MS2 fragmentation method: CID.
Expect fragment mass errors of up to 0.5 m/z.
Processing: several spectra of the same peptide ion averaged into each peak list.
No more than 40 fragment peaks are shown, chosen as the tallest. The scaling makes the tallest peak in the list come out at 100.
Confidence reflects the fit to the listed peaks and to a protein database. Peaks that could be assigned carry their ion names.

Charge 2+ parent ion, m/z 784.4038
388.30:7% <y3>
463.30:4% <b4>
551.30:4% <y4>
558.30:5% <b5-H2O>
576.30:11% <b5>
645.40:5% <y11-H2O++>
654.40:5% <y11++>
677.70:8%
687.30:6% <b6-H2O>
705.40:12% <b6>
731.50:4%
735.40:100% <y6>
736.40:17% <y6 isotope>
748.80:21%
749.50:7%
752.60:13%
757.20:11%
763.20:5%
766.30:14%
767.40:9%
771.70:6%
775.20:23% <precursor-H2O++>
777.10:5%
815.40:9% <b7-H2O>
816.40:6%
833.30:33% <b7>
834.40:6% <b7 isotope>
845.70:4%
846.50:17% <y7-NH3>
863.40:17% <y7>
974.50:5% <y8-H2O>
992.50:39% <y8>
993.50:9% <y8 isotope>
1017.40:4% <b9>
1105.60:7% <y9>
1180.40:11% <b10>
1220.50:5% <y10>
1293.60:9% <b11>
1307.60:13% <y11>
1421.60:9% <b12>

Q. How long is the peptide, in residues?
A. A total of 13 residues.

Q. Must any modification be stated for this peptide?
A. Modifications to report: none.

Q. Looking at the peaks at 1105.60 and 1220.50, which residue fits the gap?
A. The spacing comes out at 114.90. That corresponds to aspartate (D), residue mass 115.03.

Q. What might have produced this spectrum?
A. LFSDIEQPSYIQK [0.99]

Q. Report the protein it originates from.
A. CRAL-TRIO domain-containing protein C365.01 (SPBC365.01, Q9UUC2), residues 19 to 31.

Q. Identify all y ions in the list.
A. y3, y4, y6, y7, y8, y9, y10 and y11.

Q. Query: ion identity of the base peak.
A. Identity of m/z 735.40: y6 - the last 6 residues (PSYIQK), charge 1+.